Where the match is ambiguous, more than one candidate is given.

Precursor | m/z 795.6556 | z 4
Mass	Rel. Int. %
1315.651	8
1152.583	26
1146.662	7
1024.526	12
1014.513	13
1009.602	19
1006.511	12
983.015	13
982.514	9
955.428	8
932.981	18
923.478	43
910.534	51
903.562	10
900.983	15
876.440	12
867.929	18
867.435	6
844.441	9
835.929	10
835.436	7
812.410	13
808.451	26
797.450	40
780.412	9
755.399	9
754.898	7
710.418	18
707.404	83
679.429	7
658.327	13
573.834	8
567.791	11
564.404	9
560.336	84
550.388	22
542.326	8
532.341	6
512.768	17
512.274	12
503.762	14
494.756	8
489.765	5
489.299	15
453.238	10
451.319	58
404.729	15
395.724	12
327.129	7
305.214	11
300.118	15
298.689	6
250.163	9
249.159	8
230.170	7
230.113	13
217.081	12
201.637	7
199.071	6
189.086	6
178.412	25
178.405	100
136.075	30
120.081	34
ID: [TMTpro]-PSAFTDTQYLQDTM[Oxidation]NHVLSC[Carbamidomethyl]VK[TMTpro] (very strong, 99%)
Elemental formula: C126[13C]14H221N31[15N]4O44S2 | Calculated monoisotopic mass: 3178.5924 Da | Matched intensity: 70% | Bond coverage: 18 of 21 | Protein: Serine/threonine-protein kinase mTOR (MTOR, P42345) | Residues: 404-425 | Organism: Homo sapiens
Interpreted peaks: 120.081 = imm(F); 136.075 = imm(Y); 189.086 = int. TD-CO; 199.071 = int. TD-H2O; 217.081 = int. TD; 230.113 = int. TQ; 305.214 = tag ion; 451.319 = y(1); 489.299 = b(2); 532.341 = a(3); 542.326 = b(3)-H2O; 550.388 = y(2); 560.336 = b(3); 573.834 = y(7)++; 707.404 = b(4); 710.418 = y(3); 754.898 = y(10)++; 755.399 = y(10)++ isotope; 780.412 = y(11)-CH4SO++; 797.450 = y(4); 808.451 = b(5); 812.410 = y(11)++; 844.441 = y(12)-CH4SO++; 867.435 = y(12)-H2O++; 867.929 = y(12)-NH3++; 876.440 = y(12)++; 900.983 = y(13)-CH4SO++; 910.534 = y(5); 923.478 = b(6); 932.981 = y(13)++; 982.514 = y(14)-CH4SO++; 983.015 = y(14)-CH4SO++ isotope; 1006.511 = b(7)-H2O; 1009.602 = y(6); 1014.513 = y(14)++; 1024.526 = b(7); 1146.662 = y(7); 1152.583 = b(8); 1315.651 = b(9)

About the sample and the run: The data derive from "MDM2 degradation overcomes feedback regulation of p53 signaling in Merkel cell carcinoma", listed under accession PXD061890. Sample: Homo sapiens. The protein sample was treated with trypsin for digestion. These are HCD spectra acquired on Orbitrap Fusion Lumos.